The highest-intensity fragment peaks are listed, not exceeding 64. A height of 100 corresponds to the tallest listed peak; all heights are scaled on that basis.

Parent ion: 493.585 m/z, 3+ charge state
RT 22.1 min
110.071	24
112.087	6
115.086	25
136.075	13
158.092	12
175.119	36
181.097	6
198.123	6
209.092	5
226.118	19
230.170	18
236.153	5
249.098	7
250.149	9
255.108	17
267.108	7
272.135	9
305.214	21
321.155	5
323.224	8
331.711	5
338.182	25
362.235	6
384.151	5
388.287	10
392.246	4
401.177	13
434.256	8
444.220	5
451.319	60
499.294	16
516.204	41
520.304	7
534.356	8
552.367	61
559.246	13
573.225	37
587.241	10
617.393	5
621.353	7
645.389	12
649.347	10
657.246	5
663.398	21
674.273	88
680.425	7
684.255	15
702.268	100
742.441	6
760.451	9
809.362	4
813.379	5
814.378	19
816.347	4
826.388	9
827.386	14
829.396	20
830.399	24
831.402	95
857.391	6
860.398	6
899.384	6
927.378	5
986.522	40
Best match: DREDGEPQTK[+304.2071]
Conf.: 99%
Chemical formula: C54[13C]7H100N16[15N]2O24
Monoisotopic mass: 1477.7333 Da
Backbone bonds with an ion: 8 of 9
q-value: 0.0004
Protein: Coiled-coil domain-containing protein 12 (Ccdc12, Q8R344)
Precursor neutral mass: 1477.733 Da
Interpreted peaks:
110.071	24 <unassigned>
112.087	6 <immonium R-NH3>
115.086	25 <unassigned>
136.075	13 <unassigned>
158.092	12 <unassigned>
175.119	36 <unassigned>
181.097	6 <unassigned>
198.123	6 <unassigned>
209.092	5 <unassigned>
226.118	19 <unassigned>
230.170	18 <unassigned>
236.153	5 <unassigned>
249.098	7 <unassigned>
250.149	9 <unassigned>
255.108	17 <b2-NH3>
267.108	7 <unassigned>
272.135	9 <b2>
305.214	21 <tag ion>
321.155	5 <unassigned>
323.224	8 <unassigned>
331.711	5 <y3-H2O++>
338.182	25 <unassigned>
362.235	6 <unassigned>
384.151	5 <b3-NH3>
388.287	10 <unassigned>
392.246	4 <unassigned>
401.177	13 <b3>
434.256	8 <unassigned>
444.220	5 <unassigned>
451.319	60 <y1>
499.294	16 <unassigned>
516.204	41 <b4>
520.304	7 <unassigned>
534.356	8 <y2-H2O>
552.367	61 <y2>
559.246	13 <unassigned>
573.225	37 <b5>
587.241	10 <unassigned>
617.393	5 <unassigned>
621.353	7 <unassigned>
645.389	12 <unassigned>
649.347	10 <unassigned>
657.246	5 <unassigned>
663.398	21 <y3-NH3>
674.273	88 <a6>
680.425	7 <y3>
684.255	15 <b6-H2O>
702.268	100 <b6>
742.441	6 <unassigned>
760.451	9 <y4-NH3>
809.362	4 <unassigned>
813.379	5 <unassigned>
814.378	19 <unassigned>
816.347	4 <unassigned>
826.388	9 <unassigned>
827.386	14 <unassigned>
829.396	20 <unassigned>
830.399	24 <unassigned>
831.402	95 <unassigned>
857.391	6 <unassigned>
860.398	6 <unassigned>
899.384	6 <a8>
927.378	5 <b8>
986.522	40 <unassigned>

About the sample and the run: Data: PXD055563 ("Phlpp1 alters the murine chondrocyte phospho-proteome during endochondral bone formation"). Sample from Mus musculus. Sample conditions: material: chondrocytes; extract: total protein (unenriched); fraction: 02. Protease used: trypsin. Acquired on Orbitrap Fusion Lumos.